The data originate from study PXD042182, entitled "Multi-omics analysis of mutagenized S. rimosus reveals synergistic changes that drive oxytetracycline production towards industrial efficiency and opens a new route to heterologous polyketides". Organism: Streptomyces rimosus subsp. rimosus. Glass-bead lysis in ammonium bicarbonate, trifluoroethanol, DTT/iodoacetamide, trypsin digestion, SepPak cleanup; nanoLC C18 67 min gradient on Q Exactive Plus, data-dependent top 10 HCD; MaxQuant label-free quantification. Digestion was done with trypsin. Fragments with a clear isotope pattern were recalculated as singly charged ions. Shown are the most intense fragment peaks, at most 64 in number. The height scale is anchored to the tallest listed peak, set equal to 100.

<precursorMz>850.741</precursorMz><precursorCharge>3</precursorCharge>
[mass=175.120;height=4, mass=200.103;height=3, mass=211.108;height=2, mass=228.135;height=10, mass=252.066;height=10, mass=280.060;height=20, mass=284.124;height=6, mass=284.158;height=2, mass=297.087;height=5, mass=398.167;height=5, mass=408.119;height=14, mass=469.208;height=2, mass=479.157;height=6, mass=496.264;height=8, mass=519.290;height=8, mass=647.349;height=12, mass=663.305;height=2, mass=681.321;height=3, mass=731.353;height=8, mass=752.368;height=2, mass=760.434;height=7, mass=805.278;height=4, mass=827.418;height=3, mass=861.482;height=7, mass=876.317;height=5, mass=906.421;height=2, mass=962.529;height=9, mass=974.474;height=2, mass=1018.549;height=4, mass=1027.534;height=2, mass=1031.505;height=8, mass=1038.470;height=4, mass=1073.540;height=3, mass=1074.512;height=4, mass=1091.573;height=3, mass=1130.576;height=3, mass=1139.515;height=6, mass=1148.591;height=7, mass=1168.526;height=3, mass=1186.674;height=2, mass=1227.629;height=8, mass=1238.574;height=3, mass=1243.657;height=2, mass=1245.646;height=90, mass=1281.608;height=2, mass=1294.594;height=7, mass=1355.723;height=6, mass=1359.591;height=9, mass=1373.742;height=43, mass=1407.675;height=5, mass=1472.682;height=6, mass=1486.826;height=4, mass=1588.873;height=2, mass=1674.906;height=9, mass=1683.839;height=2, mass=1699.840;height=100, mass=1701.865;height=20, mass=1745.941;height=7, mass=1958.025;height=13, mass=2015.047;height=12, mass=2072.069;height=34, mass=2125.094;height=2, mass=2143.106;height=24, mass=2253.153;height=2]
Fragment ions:
- y1, 175.120
- y5, 519.290
- y6, 647.349
- y7, 760.434
- y8, 861.482
- y9, 962.529
- y10, 1091.573
- y11, 1148.591
- y12, 1245.646
- y13, 1373.742
- y14, 1486.826
- y16, 1674.906
- y17, 1745.941
- y19, 1958.025
- y20, 2015.047
- y21, 2072.069
- y22, 2143.106
- b3, 280.060
- b4, 408.119
- b5, 479.157
- b9, 805.278
- b10, 876.317
- y11-H2O, 1130.576
- y12-H2O, 1227.629
- y13-H2O, 1355.723
- y21-H2O 2+, 1027.534
- y22-H2O, 2125.094
- y23-H2O, 2253.153
- a3, 252.066
- int(AQ), 200.103
- int(PDA), 284.124
Possible peptides:
- C(triox)GAQAGGPDASTIKPGETTIQGSVTR (85%)
Theoretical neutral mass: 2549.2028 Da
Explained intensity: 61%
Order not fixed by the main ion series: C1-A3, P8-D9, S11-T12, G22-T25